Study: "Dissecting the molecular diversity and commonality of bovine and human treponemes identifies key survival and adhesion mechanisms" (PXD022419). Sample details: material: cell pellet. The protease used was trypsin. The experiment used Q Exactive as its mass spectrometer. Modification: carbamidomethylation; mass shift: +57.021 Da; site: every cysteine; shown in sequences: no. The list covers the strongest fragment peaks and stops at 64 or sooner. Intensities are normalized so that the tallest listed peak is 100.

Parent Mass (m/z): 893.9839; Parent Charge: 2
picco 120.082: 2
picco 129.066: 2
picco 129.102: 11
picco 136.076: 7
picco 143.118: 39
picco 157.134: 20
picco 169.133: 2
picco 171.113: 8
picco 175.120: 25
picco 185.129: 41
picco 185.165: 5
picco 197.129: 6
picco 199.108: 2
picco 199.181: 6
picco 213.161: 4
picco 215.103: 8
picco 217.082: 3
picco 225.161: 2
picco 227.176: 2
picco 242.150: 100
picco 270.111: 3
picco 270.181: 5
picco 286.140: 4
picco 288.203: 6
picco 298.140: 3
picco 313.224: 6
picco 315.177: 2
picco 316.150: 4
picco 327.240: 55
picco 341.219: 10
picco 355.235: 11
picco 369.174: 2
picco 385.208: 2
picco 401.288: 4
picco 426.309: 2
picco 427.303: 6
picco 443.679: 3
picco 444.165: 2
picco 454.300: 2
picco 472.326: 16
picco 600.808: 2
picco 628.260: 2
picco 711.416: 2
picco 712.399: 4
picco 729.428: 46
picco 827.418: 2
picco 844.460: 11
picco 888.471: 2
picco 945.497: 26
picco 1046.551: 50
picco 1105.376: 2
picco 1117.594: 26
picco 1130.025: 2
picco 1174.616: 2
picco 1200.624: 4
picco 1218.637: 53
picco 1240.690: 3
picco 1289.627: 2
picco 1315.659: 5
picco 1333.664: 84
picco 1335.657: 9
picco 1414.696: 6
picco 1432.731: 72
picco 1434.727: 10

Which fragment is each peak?
y1 +R (175.120); y2 +L (288.203); y3 +L (401.288); y4 +A (472.326); y6 +QE (729.428); y7 +D (844.460); y8 +T (945.497); y9 +T (1046.551); y10 +A (1117.594); y11 +T (1218.637); y12 +D (1333.664); y13 +V (1432.731); b2 +LA (185.129); b3 +G (242.150); b4 +I (355.235); b5 +V (454.300); y6-H2O (711.416); y6-NH3 (712.399); y11-H2O (1200.624); a2 (157.134); a4 (327.240); a5 (426.309); internal AG (129.066); internal GI-CO (143.118); internal GI (171.113); internal IV-CO (185.165); internal LL-CO (199.181); internal IV (213.161); internal VD (215.103); internal DT (217.082); internal LL (227.176); internal GIV (270.181); internal VDT-H2O (298.140); internal VDT (316.150); internal AGIV (341.219); internal GIVD (385.208)

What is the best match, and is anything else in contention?
- LAGIVDTATTDQEALLR	99%

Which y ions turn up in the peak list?
y1, y2, y3, y4, y6, y7, y8, y9, y10, y11, y12 and y13.

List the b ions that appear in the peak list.
b2, b3, b4 and b5.

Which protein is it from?
Ribose/galactose/methyl galactoside import ATP-binding protein (HMPREF9195_01200, A0AA87NM07, Treponema medium), residues 475 to 491.

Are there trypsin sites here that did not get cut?
No missed sites.